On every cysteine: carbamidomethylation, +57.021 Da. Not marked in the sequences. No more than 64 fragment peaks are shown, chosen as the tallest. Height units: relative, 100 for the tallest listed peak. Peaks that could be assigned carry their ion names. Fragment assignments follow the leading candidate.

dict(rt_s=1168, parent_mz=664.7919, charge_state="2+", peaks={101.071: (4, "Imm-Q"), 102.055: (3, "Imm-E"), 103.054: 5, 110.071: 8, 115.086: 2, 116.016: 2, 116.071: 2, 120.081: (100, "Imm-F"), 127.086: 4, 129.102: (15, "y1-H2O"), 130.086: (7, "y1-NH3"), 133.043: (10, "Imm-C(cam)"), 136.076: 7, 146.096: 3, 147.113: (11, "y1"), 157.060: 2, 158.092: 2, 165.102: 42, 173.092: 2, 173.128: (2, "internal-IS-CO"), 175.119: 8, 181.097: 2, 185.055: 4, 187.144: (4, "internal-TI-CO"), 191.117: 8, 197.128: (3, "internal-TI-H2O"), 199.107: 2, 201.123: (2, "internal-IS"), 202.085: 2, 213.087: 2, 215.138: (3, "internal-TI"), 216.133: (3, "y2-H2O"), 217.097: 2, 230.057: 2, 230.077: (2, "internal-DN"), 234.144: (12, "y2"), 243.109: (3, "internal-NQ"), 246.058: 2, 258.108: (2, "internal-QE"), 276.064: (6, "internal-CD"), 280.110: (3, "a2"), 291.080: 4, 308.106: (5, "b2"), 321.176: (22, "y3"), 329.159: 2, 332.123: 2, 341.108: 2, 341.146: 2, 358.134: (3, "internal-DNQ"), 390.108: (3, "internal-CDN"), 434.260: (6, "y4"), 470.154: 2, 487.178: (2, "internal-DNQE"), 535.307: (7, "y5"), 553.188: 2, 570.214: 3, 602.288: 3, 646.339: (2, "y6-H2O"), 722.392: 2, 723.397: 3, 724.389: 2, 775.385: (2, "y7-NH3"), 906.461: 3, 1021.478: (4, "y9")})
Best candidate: FCDNQETISSK (secure)
Modifications: only the fixed ones; Chemical formula: C54H85N15O22S; Calculated mass: 1327.5714 Da; Precursor mass error: -1.6 ppm; Cleavages seen: 6 of 10; Source protein: Albumin (ALB, A0A6I9IHM8); Residues: 287-297; Species: Vicugna pacos; Precursor neutral mass: 1327.569 Da; Residues whose order the peaks leave open: F1-C2, D3-E6

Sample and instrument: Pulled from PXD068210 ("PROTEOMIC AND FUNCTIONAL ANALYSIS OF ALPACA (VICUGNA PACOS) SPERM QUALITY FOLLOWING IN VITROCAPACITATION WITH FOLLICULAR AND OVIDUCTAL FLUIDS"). The biological source of the sample is Vicugna pacos. Conditions of this sample: material: follicular fluid; time: preovulatory (7-9 mm follicles). Proteins were cut into peptides with trypsin. The fragmentation method was HCD, and the measurements were made on Q Exactive.